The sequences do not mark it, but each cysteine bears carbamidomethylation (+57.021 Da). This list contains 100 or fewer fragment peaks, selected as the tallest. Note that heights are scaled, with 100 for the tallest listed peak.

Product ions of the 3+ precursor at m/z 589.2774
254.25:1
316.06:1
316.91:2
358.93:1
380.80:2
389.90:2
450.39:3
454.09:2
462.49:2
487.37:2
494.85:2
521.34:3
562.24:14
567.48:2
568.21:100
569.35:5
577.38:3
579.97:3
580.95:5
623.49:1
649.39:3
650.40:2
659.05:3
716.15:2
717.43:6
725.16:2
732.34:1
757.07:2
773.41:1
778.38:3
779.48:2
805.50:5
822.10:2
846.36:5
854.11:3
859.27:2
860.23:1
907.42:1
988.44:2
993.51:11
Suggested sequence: RPAEDM[Oxidation]E[Methyl]EEQAFKR
Confidence in the match: 80%
Precursor neutral mass: 1764.810 Da
Peak assignments: y_13++ at 805.50, y_4 at 521.34, y_5 at 649.39, y_6 at 778.38, b_11++ at 659.05, y_3 at 450.39, y_12++ at 757.07, b_6 at 716.15, y_6++ at 389.90, b_8 at 988.44

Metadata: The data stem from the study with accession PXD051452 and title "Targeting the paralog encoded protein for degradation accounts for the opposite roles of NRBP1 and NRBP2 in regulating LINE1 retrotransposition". Biological source: Homo sapiens. Sample conditions: strain: MCF-7; material: cells; extract: immunoprecipitate, in-gel trypsin digest. Enzymatic digestion was performed using trypsin. Fragment m/z values are accurate only to about 0.5.